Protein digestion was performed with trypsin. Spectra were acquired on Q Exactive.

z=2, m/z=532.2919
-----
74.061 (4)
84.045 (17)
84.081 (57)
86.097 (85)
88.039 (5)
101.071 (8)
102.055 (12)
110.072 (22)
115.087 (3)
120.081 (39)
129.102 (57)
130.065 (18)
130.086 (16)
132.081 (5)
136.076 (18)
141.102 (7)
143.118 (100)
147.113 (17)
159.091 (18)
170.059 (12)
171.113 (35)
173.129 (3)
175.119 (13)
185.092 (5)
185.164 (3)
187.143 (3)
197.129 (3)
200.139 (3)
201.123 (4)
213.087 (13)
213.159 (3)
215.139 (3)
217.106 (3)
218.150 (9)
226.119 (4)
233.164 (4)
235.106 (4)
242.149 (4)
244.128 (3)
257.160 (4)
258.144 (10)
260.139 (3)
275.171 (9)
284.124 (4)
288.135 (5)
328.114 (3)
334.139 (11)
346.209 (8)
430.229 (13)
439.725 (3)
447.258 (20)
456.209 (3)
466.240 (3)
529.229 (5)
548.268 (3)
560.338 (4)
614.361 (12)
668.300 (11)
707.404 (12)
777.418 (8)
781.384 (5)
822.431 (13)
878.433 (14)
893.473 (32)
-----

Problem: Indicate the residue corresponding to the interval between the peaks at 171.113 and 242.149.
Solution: Delta = 71.036; match: alanine (A) (residue mass 71.037).

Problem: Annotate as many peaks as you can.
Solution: 147.113 -> y1 +K, 275.171 -> y2 +Q, 346.209 -> y3 +A, 447.258 -> y4 +T, 560.338 -> y5 +I, 707.404 -> y6 +F, 822.431 -> y7 +D, 893.473 -> y8 +A, 171.113 -> b2 +AV, 242.149 -> b3 +A, 129.102 -> y1-H2O, 130.086 -> y1-NH3, 257.160 -> y2-H2O, 258.144 -> y2-NH3, 430.229 -> y4-NH3, 143.118 -> a2, 187.143 -> internal-IT-CO, 197.129 -> internal-IT-H2O, 215.139 -> internal-IT, 334.139 -> internal-ADF, 74.061 -> imm T, 84.045 -> imm Q-NH3, 84.081 -> imm K-NH3, 86.097 -> imm L/I, 88.039 -> imm D, 101.071 -> imm Q, 120.081 -> imm F

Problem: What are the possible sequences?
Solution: AVADFITAQK (99%)

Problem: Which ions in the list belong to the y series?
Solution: y1, y2, y3, y4, y5, y6, y7 and y8.